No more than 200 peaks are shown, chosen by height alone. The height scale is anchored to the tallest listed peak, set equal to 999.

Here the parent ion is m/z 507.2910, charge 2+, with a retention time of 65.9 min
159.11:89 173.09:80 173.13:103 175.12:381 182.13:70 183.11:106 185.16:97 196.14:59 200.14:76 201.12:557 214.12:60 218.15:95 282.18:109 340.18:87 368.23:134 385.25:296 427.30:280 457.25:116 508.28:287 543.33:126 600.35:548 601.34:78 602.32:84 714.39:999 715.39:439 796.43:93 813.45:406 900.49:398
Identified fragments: y7 = 714.39 | b2 = 201.12 | y6 = 600.35 | y7 13C = 715.39 | y8 = 813.45 | y9 = 900.49 | y1 = 175.12 | y3 = 385.25 | y3-NH3 = 368.23 | y5 = 543.33 | b3-H2O = 282.18 | b2-H2O = 183.11 | a2 = 173.13 | y8-NH3 = 796.43 | internal VN = 214.12
Peptide matches:
1. LSVNGGTPLR - 99%
PTMs: none
Chemical formula: C43H76N14O14
Monoisotopic mass: 1012.5665 Da
Error: +0.9 ppm
Matched intensity: 76%
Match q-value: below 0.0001
Protein: Type IV pilus biogenesis factor PilY1 (pilY1, Q9HVM8)
Position in protein: 266-275
Species: Pseudomonas aeruginosa
Measured neutral mass: 1012.567 Da
Order taken from the database: G6-T7, P8-L9

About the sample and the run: Material from Pseudomonas aeruginosa PAO1 was analysed. The sample: material: cells; medium: M9 minimal medium; time: 16 h (mid-log phase). Digested with trypsin. Analysis was carried out on Q Exactive.